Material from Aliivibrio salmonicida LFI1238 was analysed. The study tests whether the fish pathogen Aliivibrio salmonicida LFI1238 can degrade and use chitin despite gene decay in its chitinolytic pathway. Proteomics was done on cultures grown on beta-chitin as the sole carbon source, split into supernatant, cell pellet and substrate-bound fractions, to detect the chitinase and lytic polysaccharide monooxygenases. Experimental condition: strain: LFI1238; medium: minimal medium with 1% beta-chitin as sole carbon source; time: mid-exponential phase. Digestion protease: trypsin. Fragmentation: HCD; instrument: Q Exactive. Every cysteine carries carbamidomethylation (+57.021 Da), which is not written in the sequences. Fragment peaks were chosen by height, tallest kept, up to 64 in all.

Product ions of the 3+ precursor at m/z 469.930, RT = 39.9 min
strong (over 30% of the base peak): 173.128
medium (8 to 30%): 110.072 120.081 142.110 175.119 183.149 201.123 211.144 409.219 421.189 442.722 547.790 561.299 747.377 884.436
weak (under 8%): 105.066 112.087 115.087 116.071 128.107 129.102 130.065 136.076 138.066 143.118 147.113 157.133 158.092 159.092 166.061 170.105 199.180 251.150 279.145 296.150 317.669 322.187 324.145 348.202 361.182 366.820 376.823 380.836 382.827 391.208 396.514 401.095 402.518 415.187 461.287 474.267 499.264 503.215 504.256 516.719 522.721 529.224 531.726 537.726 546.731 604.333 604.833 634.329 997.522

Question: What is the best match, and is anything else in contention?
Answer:
1) SILPIHWSIADR, 0.99

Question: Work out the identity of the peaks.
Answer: 175.119: y1, 361.182: y3, 474.267: y4, 561.299: y5, 747.377: y6, 884.436: y7, 442.722: y7(2+), 997.522: y8, 499.264: y8(2+), 547.790: y9(2+), 604.333: y10(2+), 201.123: b2, 158.092: y1-NH3, 173.128: a2, 183.149: int LP-CO, 211.144: int LP, 251.150: int IH, 296.150: int HW-CO, 324.145: int HW, 348.202: int PIH, 461.287: int LPIH, 110.072: immonium H, 112.087: immonium R-NH3, 159.092: immonium W, 604.833: y10(2+) iso1

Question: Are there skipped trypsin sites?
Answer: Zero missed sites.

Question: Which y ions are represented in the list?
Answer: y1, y3, y4, y5, y6, y7, y8, y9 and y10.

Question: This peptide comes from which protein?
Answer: Beta-lactamase (ampC, B6EJY3), residues 219 to 230.

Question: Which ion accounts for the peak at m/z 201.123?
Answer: The ion observed at m/z 201.123 is b2. It represents the first 2 residues (SI), charge 1+.